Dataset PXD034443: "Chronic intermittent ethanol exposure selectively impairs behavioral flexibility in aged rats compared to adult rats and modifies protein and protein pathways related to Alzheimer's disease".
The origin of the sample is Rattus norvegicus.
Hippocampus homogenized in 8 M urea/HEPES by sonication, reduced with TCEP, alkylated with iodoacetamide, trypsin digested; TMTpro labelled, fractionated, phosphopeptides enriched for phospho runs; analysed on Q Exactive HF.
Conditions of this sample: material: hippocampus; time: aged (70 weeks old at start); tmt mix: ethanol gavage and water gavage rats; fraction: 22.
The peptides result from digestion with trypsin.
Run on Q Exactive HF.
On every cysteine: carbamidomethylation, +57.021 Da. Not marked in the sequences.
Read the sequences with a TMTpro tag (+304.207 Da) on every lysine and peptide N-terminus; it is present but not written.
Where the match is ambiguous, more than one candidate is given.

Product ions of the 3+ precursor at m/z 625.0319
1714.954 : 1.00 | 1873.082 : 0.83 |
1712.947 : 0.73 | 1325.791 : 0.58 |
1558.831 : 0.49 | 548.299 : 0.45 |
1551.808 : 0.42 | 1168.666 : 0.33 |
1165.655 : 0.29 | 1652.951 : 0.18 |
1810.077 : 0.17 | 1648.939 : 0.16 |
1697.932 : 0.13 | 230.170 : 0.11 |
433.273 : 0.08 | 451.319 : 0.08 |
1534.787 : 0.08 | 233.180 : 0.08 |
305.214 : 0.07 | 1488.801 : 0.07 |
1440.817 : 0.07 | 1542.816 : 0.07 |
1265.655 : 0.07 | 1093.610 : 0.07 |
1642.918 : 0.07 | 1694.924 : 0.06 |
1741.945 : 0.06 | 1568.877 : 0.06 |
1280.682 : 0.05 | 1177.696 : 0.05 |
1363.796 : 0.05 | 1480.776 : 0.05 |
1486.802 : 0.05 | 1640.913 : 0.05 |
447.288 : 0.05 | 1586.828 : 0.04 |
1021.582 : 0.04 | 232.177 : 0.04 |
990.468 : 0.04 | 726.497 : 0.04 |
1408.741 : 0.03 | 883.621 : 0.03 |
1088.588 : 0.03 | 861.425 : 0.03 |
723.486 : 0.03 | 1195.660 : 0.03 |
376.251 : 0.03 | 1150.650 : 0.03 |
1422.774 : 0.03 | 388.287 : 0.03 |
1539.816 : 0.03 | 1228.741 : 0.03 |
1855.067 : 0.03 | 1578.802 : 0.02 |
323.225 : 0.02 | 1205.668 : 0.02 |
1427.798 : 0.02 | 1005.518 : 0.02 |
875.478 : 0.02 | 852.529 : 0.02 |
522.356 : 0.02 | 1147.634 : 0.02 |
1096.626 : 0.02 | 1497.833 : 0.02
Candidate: QDPSEEKK [0.98]
Modified residues: only the fixed ones
Elemental formula: C63[13C]21H140N14[15N]6O26
Calculated mass: 1872.0774 Da
Matched intensity: 29%
Bonds covered: 6 of 7
From protein: Calsyntenin-1 (Clstn1, Q6Q0N0)
Taxon: Rattus norvegicus
Observed mass: 1872.074 Da
Order taken from the database: S4-E5
Ions assigned:
1714.954 : 1.00 "unassigned" | 1873.082 : 0.83 "precursor" |
1712.947 : 0.73 "unassigned" | 1325.791 : 0.58 "y6" |
1558.831 : 0.49 "unassigned" | 548.299 : 0.45 "b2" |
1551.808 : 0.42 "unassigned" | 1168.666 : 0.33 "unassigned" |
1165.655 : 0.29 "unassigned" | 1652.951 : 0.18 "unassigned" |
1810.077 : 0.17 "unassigned" | 1648.939 : 0.16 "unassigned" |
1697.932 : 0.13 "unassigned" | 230.170 : 0.11 "unassigned" |
433.273 : 0.08 "b1" | 451.319 : 0.08 "y1" |
1534.787 : 0.08 "unassigned" | 233.180 : 0.08 "unassigned" |
305.214 : 0.07 "intact tag" | 1488.801 : 0.07 "unassigned" |
1440.817 : 0.07 "y7" | 1542.816 : 0.07 "unassigned" |
1265.655 : 0.07 "unassigned" | 1093.610 : 0.07 "unassigned" |
1642.918 : 0.07 "unassigned" | 1694.924 : 0.06 "unassigned" |
1741.945 : 0.06 "unassigned" | 1568.877 : 0.06 "unassigned" |
1280.682 : 0.05 "unassigned" | 1177.696 : 0.05 "unassigned" |
1363.796 : 0.05 "unassigned" | 1480.776 : 0.05 "unassigned" |
1486.802 : 0.05 "unassigned" | 1640.913 : 0.05 "unassigned" |
447.288 : 0.05 "unassigned" | 1586.828 : 0.04 "unassigned" |
1021.582 : 0.04 "unassigned" | 232.177 : 0.04 "unassigned" |
990.468 : 0.04 "b6" | 726.497 : 0.04 "unassigned" |
1408.741 : 0.03 "unassigned" | 883.621 : 0.03 "y2" |
1088.588 : 0.03 "unassigned" | 861.425 : 0.03 "b5" |
723.486 : 0.03 "unassigned" | 1195.660 : 0.03 "unassigned" |
376.251 : 0.03 "unassigned" | 1150.650 : 0.03 "unassigned" |
1422.774 : 0.03 "b7" | 388.287 : 0.03 "unassigned" |
1539.816 : 0.03 "unassigned" | 1228.741 : 0.03 "y5" |
1855.067 : 0.03 "unassigned" | 1578.802 : 0.02 "unassigned" |
323.225 : 0.02 "unassigned" | 1205.668 : 0.02 "unassigned" |
1427.798 : 0.02 "unassigned" | 1005.518 : 0.02 "unassigned" |
875.478 : 0.02 "unassigned" | 852.529 : 0.02 "unassigned" |
522.356 : 0.02 "unassigned" | 1147.634 : 0.02 "unassigned" |
1096.626 : 0.02 "unassigned" | 1497.833 : 0.02 "unassigned"